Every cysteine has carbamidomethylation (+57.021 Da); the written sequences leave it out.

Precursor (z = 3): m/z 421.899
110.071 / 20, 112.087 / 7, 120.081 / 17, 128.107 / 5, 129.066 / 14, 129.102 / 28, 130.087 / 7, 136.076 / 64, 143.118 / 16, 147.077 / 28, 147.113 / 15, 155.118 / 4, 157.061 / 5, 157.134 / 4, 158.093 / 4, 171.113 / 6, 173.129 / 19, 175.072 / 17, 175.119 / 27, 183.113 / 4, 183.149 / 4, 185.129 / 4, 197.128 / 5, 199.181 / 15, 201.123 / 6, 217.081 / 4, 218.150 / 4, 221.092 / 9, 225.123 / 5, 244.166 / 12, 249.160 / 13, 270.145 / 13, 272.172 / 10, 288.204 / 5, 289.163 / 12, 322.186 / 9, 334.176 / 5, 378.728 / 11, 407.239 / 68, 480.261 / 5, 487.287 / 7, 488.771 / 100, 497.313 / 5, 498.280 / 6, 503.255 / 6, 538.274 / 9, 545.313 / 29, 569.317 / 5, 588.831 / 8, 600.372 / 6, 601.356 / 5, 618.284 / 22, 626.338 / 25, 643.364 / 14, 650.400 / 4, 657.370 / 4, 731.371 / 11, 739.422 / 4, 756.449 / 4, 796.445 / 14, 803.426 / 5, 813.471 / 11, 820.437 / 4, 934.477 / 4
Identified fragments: 175.119 -> y1, 272.172 -> y2, 643.364 -> y6, 322.186 -> y6(2+), 756.449 -> y7, 378.728 -> y7(2+), 813.471 -> y8, 407.239 -> y8(2+), 488.771 -> y9(2+), 545.313 -> y10(2+), 588.831 -> y11(2+), 175.072 -> b2, 158.093 -> y1-NH3, 498.280 -> y4-NH3, 569.317 -> y5-NH3, 626.338 -> y6-NH3, 739.422 -> y7-NH3, 796.445 -> y8-NH3, 480.261 -> y9-NH3(2+), 157.061 -> b2-H2O, 270.145 -> b3-H2O, 731.371 -> b8-H2O, 147.077 -> a2, 129.066 -> GA internal, 143.118 -> GL-CO internal, 171.113 -> GL internal, 173.129 -> SL-CO internal, 183.113 -> SL-H2O internal, 201.123 -> SL internal, 221.092 -> YG internal, 334.176 -> LYG internal, 112.087 -> immonium R-NH3, 136.076 -> immonium Y
Best candidate: SSLYGLGASRPR
Reliability: 99%
Modifications: none
Intensity explained: 69%
Cleavages seen: 8 of 11
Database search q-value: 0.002
Taxon: Homo sapiens
Termini: one end was not made by the enzyme

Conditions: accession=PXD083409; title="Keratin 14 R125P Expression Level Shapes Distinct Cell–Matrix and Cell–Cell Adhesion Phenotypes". The sample was taken from Homo sapiens. Conditions of this sample: material: integrin adhesion complexes from keratinocytes; time: 72 h culture; extract: DTBP-crosslinked integrin adhesion complex isolation, in-gel trypsin digestion. The proteins were cleaved with trypsin. Instrument: Q Exactive HF.